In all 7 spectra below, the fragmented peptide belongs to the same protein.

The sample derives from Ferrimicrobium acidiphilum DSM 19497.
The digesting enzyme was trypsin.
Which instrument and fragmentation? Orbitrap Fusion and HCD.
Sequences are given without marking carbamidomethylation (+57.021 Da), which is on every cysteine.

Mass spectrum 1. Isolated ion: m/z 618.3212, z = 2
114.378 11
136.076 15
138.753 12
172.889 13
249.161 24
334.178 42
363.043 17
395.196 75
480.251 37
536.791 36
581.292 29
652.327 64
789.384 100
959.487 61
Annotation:
ion	m/z
y7	789.384
y7^2	395.196
y6	652.327
y9	959.487
b3	334.178
y9^2	480.251
y10^2	536.791
y5	581.292
a2	249.161
immonium Y	136.076
Proposed peptides:
* YLGIHAMAFGR (near certain)

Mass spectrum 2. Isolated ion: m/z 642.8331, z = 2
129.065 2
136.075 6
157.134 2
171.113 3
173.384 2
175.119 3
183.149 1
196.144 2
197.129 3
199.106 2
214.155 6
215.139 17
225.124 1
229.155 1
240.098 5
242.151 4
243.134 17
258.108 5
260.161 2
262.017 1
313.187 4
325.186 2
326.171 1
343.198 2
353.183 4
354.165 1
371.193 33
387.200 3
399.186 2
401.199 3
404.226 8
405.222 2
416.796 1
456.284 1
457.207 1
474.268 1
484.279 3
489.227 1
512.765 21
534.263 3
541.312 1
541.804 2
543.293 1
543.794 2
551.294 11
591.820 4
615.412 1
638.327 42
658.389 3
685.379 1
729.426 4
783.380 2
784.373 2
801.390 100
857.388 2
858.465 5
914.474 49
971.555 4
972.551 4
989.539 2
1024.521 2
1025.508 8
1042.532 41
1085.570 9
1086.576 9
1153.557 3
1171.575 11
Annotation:
ion	m/z
y6	801.390
y7	914.474
y5	638.327
y8	1042.532
b3	371.193
y8-18^2	512.765
b2	243.134
a2	215.139
y4	551.294
y9	1171.575
y8-17	1025.508
y3	404.226
internal QI-28	214.155
immonium Y	136.075
internal EQ	258.108
internal EQ-18	240.098
b3-18	353.183
internal QI	242.151
y9-18	1153.557
y6^2	401.199
y3-17	387.200
y1	175.119
b4	484.279
y4-17	534.263
y6-18	783.380
y8-18	1024.521
a3	343.198
b3-17	354.165
a4	456.284
b2-18	225.124
Proposed peptides:
* IEQIYSFTQR (near certain)

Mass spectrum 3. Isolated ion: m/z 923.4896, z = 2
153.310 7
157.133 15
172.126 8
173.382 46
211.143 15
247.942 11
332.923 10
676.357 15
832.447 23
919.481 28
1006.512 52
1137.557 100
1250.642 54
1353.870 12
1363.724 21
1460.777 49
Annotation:
ion	m/z
y10	1137.557
y11	1250.642
y9	1006.512
y13	1460.777
y8	919.481
y7	832.447
y12	1363.724
y5	676.357
internal PL	211.143
a2	157.133
Proposed peptides:
* AISNPLLMSSGVWLAMR (near certain)

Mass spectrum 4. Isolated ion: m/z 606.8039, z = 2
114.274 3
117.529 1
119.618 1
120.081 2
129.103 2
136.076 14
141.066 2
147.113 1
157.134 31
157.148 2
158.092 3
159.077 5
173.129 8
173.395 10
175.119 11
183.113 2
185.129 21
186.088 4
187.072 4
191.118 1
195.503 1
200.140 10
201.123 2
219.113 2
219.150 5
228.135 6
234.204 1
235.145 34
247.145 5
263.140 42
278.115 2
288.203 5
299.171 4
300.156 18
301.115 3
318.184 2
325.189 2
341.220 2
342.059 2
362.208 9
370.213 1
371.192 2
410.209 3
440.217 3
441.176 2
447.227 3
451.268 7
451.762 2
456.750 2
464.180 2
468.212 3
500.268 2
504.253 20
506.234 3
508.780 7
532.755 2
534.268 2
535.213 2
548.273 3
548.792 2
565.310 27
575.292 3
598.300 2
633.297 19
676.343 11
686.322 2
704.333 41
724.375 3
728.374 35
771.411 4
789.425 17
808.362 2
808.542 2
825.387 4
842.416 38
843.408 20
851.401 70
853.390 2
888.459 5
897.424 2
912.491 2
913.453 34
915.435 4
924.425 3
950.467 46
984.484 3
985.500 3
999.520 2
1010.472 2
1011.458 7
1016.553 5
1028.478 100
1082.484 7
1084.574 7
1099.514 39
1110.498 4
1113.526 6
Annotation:
ion	m/z
y8	851.401
y9	950.467
b2	263.140
y7	704.333
a2	235.145
y5	504.253
y6	633.297
immonium Y	136.076
y1	175.119
b3	362.208
y10	1113.526
internal YVF	410.209
y4	447.227
y1-17	158.092
internal VFA	318.184
y7-18	686.322
immonium F	120.081
Proposed peptides:
* VYVFAEGSNAR (near certain)

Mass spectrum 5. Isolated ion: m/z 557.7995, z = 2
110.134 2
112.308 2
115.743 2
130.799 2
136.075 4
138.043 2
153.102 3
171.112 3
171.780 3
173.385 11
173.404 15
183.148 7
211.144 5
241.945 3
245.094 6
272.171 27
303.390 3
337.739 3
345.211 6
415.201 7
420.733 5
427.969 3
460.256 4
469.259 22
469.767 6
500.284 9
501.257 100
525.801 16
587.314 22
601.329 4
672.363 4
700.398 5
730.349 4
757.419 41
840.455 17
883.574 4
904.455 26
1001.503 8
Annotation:
ion	m/z
y9^2	501.257
y7	757.419
y2	272.171
y8	904.455
y5	587.314
y9-64^2	469.259
y8-64	840.455
prec-64^2	525.801
y4	500.284
y9	1001.503
b4	415.201
a2	183.148
internal PM(ox)	245.094
b2	211.144
y6	700.398
internal GL	171.112
Proposed peptides:
* LPM(ox)GLSVEPR (near certain)

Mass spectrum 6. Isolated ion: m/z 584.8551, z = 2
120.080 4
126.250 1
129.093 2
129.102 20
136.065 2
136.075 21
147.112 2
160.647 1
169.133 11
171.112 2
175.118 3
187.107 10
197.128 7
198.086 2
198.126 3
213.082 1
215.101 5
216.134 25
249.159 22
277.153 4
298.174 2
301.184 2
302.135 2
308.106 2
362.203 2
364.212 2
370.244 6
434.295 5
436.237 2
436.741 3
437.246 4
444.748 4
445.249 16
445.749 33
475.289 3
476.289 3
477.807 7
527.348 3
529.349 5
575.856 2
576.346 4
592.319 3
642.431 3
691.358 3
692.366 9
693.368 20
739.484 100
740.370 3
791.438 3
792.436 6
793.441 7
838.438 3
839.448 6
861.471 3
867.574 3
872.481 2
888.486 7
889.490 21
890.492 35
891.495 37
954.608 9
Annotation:
ion	m/z
y7	739.484
a2	187.107
y9	954.608
y9^2	477.807
b8-17	793.441
y7^2	370.244
y5	529.349
b2	215.101
y8^2	434.295
prec-17^2	576.346
y10^2	527.348
y8	867.574
y1	175.118
y6	642.431
prec-18^2	575.856
b3	302.135
Proposed peptides:
* DVSKPLGLAIR (near certain)

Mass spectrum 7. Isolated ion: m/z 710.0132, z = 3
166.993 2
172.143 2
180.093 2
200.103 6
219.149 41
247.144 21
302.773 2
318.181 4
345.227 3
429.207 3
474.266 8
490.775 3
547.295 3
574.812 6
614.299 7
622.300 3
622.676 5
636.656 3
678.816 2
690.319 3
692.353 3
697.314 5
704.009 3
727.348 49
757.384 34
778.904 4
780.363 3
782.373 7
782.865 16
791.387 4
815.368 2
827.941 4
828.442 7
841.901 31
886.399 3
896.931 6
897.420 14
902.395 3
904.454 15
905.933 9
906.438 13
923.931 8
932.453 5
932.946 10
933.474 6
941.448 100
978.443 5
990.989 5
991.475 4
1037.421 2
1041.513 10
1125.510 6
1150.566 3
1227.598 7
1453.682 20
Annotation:
ion	m/z
y16^2	941.448
y12^2	727.348
a2	219.149
y7	757.384
y14^2	841.901
b2	247.144
y12	1453.682
y13-17^2	782.865
y8	904.454
y15-17^2	897.420
y15^2 iso1	906.438
y9	1041.513
y16-17^2	932.946
y15^2	905.933
y4	474.266
y13-18^2	782.373
y10^2	614.299
y10	1227.598
internal AQ	200.103
y15-18^2	896.931
internal PEWHF	697.314
y16-18^2	932.453
y17^2	990.989
b3	318.181
y13^2	791.387
y3	345.227
b5	547.295
prec-18^3	704.009
b4-17	429.207
y11^2	678.816
Proposed peptides:
* FVAQTQPEWHFPADEGLR (near certain)

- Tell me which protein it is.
  Putative oxidoreductasec (FEAC_04140, A0A0D8FWK3).

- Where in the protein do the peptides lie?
  YLGIHAMAFGR (77-87), VYVFAEGSNAR (162-172), DVSKPLGLAIR (182-192), FVAQTQPEWHFPADEGLR (258-275), LPMGLSVEPR (282-291), AISNPLLMSSGVWLAMR (364-380), IEQIYSFTQR (404-413).

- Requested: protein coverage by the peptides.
  88 of 420 residues covered (21%).